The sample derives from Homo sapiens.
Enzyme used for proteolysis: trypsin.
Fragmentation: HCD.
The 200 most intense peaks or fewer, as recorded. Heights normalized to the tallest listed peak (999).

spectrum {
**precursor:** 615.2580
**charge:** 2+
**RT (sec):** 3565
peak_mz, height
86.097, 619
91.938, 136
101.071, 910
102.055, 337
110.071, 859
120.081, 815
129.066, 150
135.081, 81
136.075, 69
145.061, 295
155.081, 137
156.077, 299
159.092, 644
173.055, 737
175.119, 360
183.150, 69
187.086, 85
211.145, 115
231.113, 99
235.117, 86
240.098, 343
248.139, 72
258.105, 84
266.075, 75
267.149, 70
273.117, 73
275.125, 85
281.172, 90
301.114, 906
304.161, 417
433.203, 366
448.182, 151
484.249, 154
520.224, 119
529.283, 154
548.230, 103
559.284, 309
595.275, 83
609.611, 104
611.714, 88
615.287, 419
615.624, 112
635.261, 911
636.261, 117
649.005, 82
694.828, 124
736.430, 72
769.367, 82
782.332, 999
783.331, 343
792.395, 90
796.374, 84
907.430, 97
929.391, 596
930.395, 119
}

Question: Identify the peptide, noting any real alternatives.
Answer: [Carbamyl]-EQFFSDEER
Certainty: 0.99
Other contenders: -

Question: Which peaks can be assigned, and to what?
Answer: 175.12 = y1 +R, 304.16 = y2 +E, 433.20 = y3 +E, 548.23 = y4 +D, 635.26 = y5 +S, 782.33 = y6 +F, 929.39 = y7 +F, 173.06 = b1 +[Carbamyl]-E, 301.11 = b2 +Q, 448.18 = b3 +F, 520.22 = y8-18^2, 145.06 = a1, 273.12 = a2, 101.07 = imm(Q), 102.06 = imm(E), 120.08 = imm(F), 636.26 = y5 M+1, 783.33 = y6 M+1, 930.40 = y7 M+1